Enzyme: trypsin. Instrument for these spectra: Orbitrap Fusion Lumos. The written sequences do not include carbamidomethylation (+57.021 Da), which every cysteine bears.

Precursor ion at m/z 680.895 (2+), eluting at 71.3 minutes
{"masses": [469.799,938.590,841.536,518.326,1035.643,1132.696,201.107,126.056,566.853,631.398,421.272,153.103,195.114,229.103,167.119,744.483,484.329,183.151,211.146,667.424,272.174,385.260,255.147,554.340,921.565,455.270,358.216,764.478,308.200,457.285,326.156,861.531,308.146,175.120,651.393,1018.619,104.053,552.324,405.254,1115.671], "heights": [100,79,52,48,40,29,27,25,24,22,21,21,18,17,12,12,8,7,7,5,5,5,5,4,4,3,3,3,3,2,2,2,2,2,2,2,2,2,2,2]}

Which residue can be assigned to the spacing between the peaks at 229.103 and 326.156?
The observed gap, 97.053, agrees with the residue mass of proline (P), 97.053.

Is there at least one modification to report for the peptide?
No.

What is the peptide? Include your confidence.
PMPPPPLFVLPR
Assignment confidence: confident, 99%

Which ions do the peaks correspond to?
104.053 -> imm. M, 167.119 -> int(PP-CO), 175.120 -> y1, 183.151 -> int(PL-CO), 195.114 -> int(PP), 201.107 -> a2, 211.146 -> int(PL), 229.103 -> b2, 255.147 -> y2-NH3, 272.174 -> y2, 308.146 -> b3-H2O, 308.200 -> int(PPL), 326.156 -> b3, 358.216 -> int(PLF), 385.260 -> y3, 405.254 -> int(PPPL), 421.272 -> y7^2+, 455.270 -> int(PPLF), 457.285 -> int(PLFV), 469.799 -> y8^2+, 484.329 -> y4, 518.326 -> y9^2+, 552.324 -> int(PPPLF), 554.340 -> int(PPLFV), 566.853 -> y10^2+, 631.398 -> y5, 651.393 -> int(PPPLFV), 667.424 -> int(PPLFVL), 744.483 -> y6, 841.536 -> y7, 921.565 -> y8-NH3, 938.590 -> y8, 1018.619 -> y9-NH3, 1035.643 -> y9, 1115.671 -> y10-NH3, 1132.696 -> y10